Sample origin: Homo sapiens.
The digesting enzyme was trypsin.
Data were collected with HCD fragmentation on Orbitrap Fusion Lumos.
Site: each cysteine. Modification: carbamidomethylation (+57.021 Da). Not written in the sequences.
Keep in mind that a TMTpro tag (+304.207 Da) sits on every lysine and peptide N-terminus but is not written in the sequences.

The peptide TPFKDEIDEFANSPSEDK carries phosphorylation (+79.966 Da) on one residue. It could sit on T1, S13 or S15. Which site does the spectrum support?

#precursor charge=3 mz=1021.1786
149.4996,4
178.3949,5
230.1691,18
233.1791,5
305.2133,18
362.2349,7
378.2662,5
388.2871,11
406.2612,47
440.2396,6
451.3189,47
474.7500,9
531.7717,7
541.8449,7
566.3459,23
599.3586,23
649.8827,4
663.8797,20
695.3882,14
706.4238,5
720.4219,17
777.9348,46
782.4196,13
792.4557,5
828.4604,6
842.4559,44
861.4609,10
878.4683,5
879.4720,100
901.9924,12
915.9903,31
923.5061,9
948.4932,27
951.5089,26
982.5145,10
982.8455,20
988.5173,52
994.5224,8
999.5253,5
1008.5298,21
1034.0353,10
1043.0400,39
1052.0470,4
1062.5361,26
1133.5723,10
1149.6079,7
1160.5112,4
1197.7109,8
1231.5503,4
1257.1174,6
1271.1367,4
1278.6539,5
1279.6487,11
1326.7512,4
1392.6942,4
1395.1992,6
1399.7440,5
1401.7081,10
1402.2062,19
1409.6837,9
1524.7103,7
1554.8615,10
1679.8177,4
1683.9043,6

A fit to y5++ at 440.2396, y4 at 782.4196 and y5 at 879.4720 is obtained with S13 and not with S15. There is a fit between b1 at 406.2612, b8++ at 777.9348 and b9++ at 842.4559 and S13, and none between b1 at 406.2612, b8++ at 777.9348 and b9++ at 842.4559 and T1. The location is S13: TPFKDEIDEFANS[Phospho]PSEDK.

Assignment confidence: very high, 99%
Assigned peaks: y1 451.3189 | y2 566.3459 | y3 695.3882 | y4 782.4196 | y5 879.4720 | y5++ 440.2396 | y7 1160.5112 | y8 1231.5503 | b1 406.2612 | b4++ 541.8449 | b5 1197.7109 | b5++ 599.3586 | b6 1326.7512 | b6++ 663.8797 | b7++ 720.4219 | b8 1554.8615 | b8++ 777.9348 | b9 1683.9043 | b9++ 842.4559 | b10++ 915.9903 | b11++ 951.5089 | b12++ 1008.5298 | y5-H2O 861.4609 | y6-H3PO4 948.4932 | y6-H3PO4++ 474.7500 | y7-H3PO4 1062.5361 | y7-H3PO4++ 531.7717 | y8-H3PO4 1133.5723 | y10-H3PO4 1409.6837 | y11-H3PO4 1524.7103 | y17-H3PO4++ 1279.6487 | b12-H2O++ 999.5253 | b13-H3PO4++ 1043.0400 | b17-H3PO4++ 1257.1174 | a1 378.2662 | precursor-H3PO4+++ 988.5173 | int PFKD 792.4557 | cleaved tag 305.2133